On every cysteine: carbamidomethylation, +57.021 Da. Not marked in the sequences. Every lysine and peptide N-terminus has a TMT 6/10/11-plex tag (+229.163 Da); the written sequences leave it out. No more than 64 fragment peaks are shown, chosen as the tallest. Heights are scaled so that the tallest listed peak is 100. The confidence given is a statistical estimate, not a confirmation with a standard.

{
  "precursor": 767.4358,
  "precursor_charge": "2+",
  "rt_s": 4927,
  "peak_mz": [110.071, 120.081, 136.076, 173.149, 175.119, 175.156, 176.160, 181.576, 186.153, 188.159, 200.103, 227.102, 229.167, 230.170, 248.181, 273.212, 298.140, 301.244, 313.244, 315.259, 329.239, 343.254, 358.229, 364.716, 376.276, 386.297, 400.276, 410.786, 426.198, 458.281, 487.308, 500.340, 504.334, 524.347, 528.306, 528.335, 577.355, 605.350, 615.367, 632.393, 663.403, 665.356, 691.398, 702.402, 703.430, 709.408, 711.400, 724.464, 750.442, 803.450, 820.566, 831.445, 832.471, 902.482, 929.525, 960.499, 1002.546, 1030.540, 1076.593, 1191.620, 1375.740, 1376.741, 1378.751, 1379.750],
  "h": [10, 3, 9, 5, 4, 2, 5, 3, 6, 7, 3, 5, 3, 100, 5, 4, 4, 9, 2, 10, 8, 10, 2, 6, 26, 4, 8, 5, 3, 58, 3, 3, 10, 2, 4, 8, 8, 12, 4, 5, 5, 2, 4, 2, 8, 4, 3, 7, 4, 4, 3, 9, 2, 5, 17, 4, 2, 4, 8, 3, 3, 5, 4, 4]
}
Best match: LDFPEAQQK (99%)
PTMs: only the fixed ones; Elemental formula: C64[13C]8H114N14[15N]2O20; Precursor error: -2.2 ppm; Explained intensity: 65%; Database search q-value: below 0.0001; Observed mass: 1532.857 Da; Order not fixed by the main ion series: none
Peak assignments:
ion	m/z
whole tag	230.170
b(2)	458.281
y(1)	376.276
y(6)	929.525
b(3)	605.350
y(2)	504.334
b(1)	343.254
a(1)	315.259
b(5)	831.445
a(3)	577.355
y(4)	703.430
y(7)	1076.593
b(6)	902.482
y(3)	632.393
internal PE	227.102
internal PEA	298.140
a(5)	803.450
b(7)	1030.540
y(3)-NH3	615.367
imm F	120.081
y(8)	1191.620
y(2)-NH3	487.308
internal AQ	200.103
internal PEAQ	426.198
y(5)	832.471
b(4)	702.402
a(7)	1002.546

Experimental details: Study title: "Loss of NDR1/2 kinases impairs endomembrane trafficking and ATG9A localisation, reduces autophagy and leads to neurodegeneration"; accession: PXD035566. Taxonomy: Mus musculus. Recorded for this sample: strain: C57BL/6J background; material: hippocampus; time: postnatal day 20; extract: total proteome (phospho-enrichment flow-through), high-pH reversed-phase fraction; tmt mix: 5 control and 5 Ndr1/2 double knockout hippocampi; fraction: high-pH fraction 4. Protease for the digest: trypsin. Instrument: Orbitrap Eclipse (fragmentation by HCD).